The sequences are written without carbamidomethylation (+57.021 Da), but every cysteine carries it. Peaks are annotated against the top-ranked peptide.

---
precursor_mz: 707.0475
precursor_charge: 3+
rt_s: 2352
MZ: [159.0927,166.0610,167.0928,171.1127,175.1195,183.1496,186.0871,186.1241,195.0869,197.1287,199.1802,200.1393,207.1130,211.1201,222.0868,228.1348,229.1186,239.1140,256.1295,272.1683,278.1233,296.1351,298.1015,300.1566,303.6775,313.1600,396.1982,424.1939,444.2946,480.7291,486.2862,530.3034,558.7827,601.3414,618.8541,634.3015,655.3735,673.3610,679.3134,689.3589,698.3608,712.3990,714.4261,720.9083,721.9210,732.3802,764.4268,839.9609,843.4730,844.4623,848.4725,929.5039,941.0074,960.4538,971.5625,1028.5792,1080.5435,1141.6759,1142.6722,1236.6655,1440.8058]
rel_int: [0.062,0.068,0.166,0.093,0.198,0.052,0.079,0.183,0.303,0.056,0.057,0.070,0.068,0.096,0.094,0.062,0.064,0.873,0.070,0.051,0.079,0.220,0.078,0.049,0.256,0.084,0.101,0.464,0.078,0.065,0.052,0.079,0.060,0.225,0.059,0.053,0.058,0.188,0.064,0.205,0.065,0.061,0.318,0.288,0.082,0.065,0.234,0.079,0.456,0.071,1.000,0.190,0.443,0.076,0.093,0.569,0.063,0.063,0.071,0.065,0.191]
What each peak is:
mz,ion
175.1195,y1
530.3034,y5
601.3414,y6
714.4261,y7
843.4730,y8
971.5625,y9
486.2862,y9++
1028.5792,y10
1141.6759,y11
1440.8058,y14
720.9083,y14++
764.4268,y15++
848.4725,y17++
941.0074,y19++
673.3610,y20+++
239.1140,b2
296.1351,b3
424.1939,b4
679.3134,b7
712.3990,y14-NH3++
839.9609,y17-NH3++
278.1233,b3-H2O
960.4538,b10-H2O
480.7291,b10-H2O++
211.1201,a2
396.1982,a4
167.0928,int HG-CO
171.1127,int LG
186.0871,int GQ
186.1241,int GK
195.0869,int HG
256.1295,int PAS
300.1566,int PTT
1142.6722,y11 isotope
Proposed peptide: THGQPASPTTLGKELANVAAR
Confidence in the match: high, 99%
Also possible: none
Elemental formula: C90H151N29O30 | Calculated mass: 2118.1182 Da | Precursor error: +1.2 ppm | Measured neutral mass: 2118.121 Da | Stretches of unproven order: P5-A6, P8-T10, N17-A20

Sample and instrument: This sample is of Burkholderia sp. H5.7(2011) origin. Sample details: strain: SRS-46; genome: SAMN08567954; material: cells; treatment: uranyl nitrate; dose: 1000 µM uranium; time: 1 day; medium: 4 M medium with 0.04% yeast extract. enzyme=trypsin. The spectra were recorded on Q Exactive.